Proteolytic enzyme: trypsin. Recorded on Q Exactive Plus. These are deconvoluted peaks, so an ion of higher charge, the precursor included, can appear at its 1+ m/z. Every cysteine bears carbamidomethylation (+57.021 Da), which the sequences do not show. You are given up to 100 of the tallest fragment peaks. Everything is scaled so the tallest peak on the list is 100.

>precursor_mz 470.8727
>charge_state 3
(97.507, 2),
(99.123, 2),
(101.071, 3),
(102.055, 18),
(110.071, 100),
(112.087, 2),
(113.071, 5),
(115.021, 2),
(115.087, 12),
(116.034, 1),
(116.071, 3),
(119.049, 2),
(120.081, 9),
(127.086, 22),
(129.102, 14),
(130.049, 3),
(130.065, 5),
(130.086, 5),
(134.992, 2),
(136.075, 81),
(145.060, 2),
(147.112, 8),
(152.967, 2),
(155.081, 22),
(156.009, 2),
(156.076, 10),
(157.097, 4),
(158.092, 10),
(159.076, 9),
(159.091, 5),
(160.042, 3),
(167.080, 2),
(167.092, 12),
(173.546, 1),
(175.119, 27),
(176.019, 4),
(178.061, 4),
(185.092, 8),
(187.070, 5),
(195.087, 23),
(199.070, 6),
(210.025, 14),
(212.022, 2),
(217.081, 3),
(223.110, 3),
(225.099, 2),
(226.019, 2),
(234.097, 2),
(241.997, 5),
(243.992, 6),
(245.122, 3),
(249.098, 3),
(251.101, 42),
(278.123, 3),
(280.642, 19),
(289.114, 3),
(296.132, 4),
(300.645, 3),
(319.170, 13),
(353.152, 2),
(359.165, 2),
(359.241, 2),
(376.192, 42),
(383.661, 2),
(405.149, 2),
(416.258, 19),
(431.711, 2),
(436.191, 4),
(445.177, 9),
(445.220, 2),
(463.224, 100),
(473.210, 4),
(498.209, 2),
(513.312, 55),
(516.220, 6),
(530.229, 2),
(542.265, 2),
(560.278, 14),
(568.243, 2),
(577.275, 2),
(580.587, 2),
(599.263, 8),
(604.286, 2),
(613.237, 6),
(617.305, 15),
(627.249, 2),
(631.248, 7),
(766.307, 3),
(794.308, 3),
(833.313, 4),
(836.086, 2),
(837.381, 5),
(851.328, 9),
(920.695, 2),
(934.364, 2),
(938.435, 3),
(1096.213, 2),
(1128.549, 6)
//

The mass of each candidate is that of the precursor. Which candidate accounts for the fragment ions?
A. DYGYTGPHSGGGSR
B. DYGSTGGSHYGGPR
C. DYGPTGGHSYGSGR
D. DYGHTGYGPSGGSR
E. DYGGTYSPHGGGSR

Answer: D
Matched b and y ions stand at 3 for A, 1 for B, 3 for C, 12 for D and 3 for E.

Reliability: high
Peak annotations: 175.119: y1; 319.170: y3; 376.192: y4; 463.224: y5; 560.278: y6; 280.642: y6 2+; 617.305: y7; 837.381: y9; 938.435: y10; 631.248: b6; 794.308: b7; 851.328: b8; 158.092: y1-NH3; 245.122: y2-NH3; 359.165: y4-NH3; 223.110: y5-H2O 2+; 542.265: y6-H2O; 613.237: b6-H2O; 833.313: b8-H2O; 251.101: a2; 127.086: internal GP-CO; 145.060: internal SG; 155.081: internal GP; 157.097: internal PS-CO; 159.076: internal TG; 167.080: internal PS-H2O; 167.092: internal GH-CO; 185.092: internal PS; 195.087: internal GH; 278.123: internal GHT-H2O; 289.114: internal SGGS; 296.132: internal GHT; 110.071: imm. H; 112.087: imm. R-NH3; 136.075: imm. Y